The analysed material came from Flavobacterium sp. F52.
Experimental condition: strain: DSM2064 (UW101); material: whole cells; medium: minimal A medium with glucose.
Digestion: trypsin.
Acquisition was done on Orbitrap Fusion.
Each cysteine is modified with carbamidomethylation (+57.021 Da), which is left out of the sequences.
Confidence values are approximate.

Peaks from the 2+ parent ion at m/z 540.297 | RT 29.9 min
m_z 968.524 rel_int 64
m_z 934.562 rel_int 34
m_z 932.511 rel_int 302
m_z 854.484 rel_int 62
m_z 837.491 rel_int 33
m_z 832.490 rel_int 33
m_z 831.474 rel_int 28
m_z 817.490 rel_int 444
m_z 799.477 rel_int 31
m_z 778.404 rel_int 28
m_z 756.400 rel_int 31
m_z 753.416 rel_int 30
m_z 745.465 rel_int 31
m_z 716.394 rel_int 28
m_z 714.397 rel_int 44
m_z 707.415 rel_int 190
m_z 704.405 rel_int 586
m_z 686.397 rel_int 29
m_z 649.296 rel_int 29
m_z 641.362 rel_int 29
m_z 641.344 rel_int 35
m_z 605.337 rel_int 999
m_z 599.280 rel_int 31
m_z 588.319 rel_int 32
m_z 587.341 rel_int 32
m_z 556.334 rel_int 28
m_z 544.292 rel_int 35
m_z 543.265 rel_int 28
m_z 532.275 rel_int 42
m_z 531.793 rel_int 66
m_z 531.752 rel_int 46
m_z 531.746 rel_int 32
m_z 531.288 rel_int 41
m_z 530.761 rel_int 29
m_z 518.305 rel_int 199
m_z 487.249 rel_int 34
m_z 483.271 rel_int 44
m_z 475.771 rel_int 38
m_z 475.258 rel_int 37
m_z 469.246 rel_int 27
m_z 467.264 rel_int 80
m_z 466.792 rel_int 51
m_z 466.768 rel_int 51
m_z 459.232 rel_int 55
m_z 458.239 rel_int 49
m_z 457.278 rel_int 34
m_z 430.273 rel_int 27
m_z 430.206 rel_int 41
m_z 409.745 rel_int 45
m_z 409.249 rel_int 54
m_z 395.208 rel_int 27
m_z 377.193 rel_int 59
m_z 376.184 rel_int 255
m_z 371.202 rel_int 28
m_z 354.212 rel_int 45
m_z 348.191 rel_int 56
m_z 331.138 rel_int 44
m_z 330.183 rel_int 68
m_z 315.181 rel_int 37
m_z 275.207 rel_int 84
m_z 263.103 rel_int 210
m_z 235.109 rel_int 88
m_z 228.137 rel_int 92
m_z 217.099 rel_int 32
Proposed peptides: {"FDLVSGWKK": "very strong, 99%"}
PTMs: none; Monoisotopic mass: 1078.5811 Da; Intensity explained: 67%; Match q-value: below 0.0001; Measured neutral mass: 1078.579 Da; Residues the ladder does not order: G6-W7
Peak assignments: 235.109 is a2, 263.103 is b2, 275.207 is y2, 315.181 is WK internal, 331.138 is SGW internal, 348.191 is a3, 376.184 is b3, 409.249 is y7++, 430.206 is VSGW internal, 458.239 is b8-H2O++, 459.232 is SGWK internal, 466.768 is y8++, 475.258 is b4, 518.305 is y4, 531.288 is prec-H2O++, 588.319 is y5-NH3, 605.337 is y5, 686.397 is y6-H2O, 704.405 is y6, 799.477 is y7-H2O, 817.490 is y7, 932.511 is y8